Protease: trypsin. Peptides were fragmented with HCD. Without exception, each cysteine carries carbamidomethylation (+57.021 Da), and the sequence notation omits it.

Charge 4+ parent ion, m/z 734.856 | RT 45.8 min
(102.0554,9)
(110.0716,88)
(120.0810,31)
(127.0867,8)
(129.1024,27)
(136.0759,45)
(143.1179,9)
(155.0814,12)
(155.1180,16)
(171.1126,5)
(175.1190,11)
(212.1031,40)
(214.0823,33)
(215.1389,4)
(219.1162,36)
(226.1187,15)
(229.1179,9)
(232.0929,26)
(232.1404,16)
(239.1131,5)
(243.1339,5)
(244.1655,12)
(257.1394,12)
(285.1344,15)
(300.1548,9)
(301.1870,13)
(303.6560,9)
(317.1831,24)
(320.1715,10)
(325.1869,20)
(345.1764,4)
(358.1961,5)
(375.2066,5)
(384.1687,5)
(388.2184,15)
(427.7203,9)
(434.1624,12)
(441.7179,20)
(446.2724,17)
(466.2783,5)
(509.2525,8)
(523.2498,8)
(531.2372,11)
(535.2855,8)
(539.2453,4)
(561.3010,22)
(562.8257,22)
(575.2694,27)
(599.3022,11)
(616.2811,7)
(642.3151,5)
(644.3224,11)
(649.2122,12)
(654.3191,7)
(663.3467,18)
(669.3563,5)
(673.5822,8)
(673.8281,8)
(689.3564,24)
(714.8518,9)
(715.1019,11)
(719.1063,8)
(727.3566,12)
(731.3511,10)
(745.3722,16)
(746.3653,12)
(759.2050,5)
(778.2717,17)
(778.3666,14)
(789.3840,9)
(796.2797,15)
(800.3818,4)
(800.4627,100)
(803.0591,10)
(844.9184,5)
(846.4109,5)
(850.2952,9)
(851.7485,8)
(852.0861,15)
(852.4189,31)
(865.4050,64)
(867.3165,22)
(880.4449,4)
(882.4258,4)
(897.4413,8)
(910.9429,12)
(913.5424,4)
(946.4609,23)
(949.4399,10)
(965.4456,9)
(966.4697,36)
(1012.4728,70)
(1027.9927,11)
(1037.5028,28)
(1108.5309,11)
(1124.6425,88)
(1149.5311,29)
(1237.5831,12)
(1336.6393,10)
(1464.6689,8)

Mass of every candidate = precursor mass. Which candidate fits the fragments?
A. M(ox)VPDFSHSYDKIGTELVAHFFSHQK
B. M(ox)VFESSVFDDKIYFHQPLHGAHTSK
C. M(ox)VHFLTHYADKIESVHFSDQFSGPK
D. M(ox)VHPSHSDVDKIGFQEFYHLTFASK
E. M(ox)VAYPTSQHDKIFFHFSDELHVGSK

Choice C (M(ox)VHFLTHYADKIESVHFSDQFSGPK). Match counts for b and y ions: 2 for A, 1 for B, 27 for C, 4 for D and 1 for E.

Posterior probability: 99%
Identified fragments:
mz,ion
102.06,imm(E)
110.07,imm(H)
120.08,imm(F)
127.09,internal-GP-CO
129.10,y1-H2O
136.08,imm(Y)
155.08,internal-GP
215.14,internal-LT
219.12,a2
239.11,internal-TH
243.13,internal-IE
244.17,y2
257.14,internal-HF-CO
285.13,internal-HF
301.19,y3
320.17,b3-CH4SO
384.17,b3
388.22,y4
441.72,b7^2
523.25,b8^2
531.24,b4
535.29,y5
575.27,y10^2
616.28,b10^2
642.32,b16^3
644.32,b5
663.35,y6
727.36,b6-H2O
731.35,y19^3
745.37,b6
778.37,y7
789.38,y14^2
851.75,y22^3
852.09,y22^3 iso1
852.42,y22^3 iso2
865.41,y8
882.43,b7
897.44,y23^3
910.94,y16^2
946.46,y17^2
1012.47,y9
1027.99,y18^2
1149.53,y10
1336.64,y23-H2O^2
1464.67,y13
Another precursor seems to contribute: SSGLPNIPVQTISR, charge 2, m/z 734.91; its peaks: y1 175.12, b3 232.09, b4 345.18, b7 669.36, y7 800.46, y8 913.54, y10 1124.64